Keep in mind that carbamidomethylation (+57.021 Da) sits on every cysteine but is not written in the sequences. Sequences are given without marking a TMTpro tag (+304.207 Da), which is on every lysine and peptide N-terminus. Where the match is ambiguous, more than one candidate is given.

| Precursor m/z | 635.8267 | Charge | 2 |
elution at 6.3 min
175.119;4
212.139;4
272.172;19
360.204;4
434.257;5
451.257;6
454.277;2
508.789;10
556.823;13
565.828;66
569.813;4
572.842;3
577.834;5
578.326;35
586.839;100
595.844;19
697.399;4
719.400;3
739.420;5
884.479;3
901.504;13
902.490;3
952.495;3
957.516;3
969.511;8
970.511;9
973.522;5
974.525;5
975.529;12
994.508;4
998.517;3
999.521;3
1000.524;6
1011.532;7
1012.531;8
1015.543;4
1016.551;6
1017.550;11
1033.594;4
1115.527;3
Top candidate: EERLS[+79.9663]PR (0.99)
Mods: phosphorylation on S5
Monoisotopic mass: 1269.6403 Da
Error: -1.1 ppm
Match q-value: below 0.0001
Source protein: Phostensin (PPP1R18, Q6NYC8)
Protein positions: 141-147
Species: Homo sapiens
Observed mass: 1269.639 Da
What each peak is: 175.119 = y(1); 272.172 = y(2); 434.257 = b(1); 451.257 = b(5)-H3PO4++; 454.277 = y(4)-H3PO4; 586.839 = prec-H3PO4++; 719.400 = b(3); 739.420 = y(6)-H3PO4; 901.504 = b(5)-H3PO4

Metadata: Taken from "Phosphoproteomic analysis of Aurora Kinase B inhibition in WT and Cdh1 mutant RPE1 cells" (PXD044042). The sample was sourced from Homo sapiens. Experimental condition: strain: RPE1; material: cells; tmt mix: wild type and Cdh1 mutant, barasertib and untreated. The protease used was trypsin. The mass spectrometer used was Orbitrap Eclipse, with HCD as the fragmentation method.